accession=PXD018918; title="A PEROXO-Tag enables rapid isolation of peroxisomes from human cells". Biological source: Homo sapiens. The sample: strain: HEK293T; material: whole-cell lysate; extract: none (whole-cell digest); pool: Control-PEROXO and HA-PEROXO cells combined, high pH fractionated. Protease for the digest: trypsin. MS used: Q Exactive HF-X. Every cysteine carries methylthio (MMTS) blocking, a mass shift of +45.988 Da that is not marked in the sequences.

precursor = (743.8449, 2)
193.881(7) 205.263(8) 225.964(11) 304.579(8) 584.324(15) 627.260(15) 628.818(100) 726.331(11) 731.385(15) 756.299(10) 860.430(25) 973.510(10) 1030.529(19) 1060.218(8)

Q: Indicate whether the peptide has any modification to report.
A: Modifications to report: none.

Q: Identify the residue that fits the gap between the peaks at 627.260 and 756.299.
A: Measured gap 129.039 versus residue mass 129.043: a match to glutamate (E).

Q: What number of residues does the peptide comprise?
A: The peptide is 13 residues long.

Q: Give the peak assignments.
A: 584.324 -> y5+, 731.385 -> y6+, 860.430 -> y7+, 973.510 -> y8+, 1030.529 -> y9+, 628.818 -> y11++, 627.260 -> b6+, 756.299 -> b7+

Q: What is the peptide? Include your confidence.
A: DDPEGLEFPWGPK (prob. 99%)

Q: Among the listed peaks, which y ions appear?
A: y5, y6, y7, y8, y9 and y11.

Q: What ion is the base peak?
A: m/z 628.818 is assigned as y11++, that is, the last 11 residues (PEGLEFPWGPK), charge 2+.

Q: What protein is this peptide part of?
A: Nucleoredoxin (NXN, Q6DKJ4), residues 156 to 168.

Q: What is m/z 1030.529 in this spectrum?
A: That's y9+ at m/z 1030.529, in other words the last 9 residues (GLEFPWGPK), charge 1+.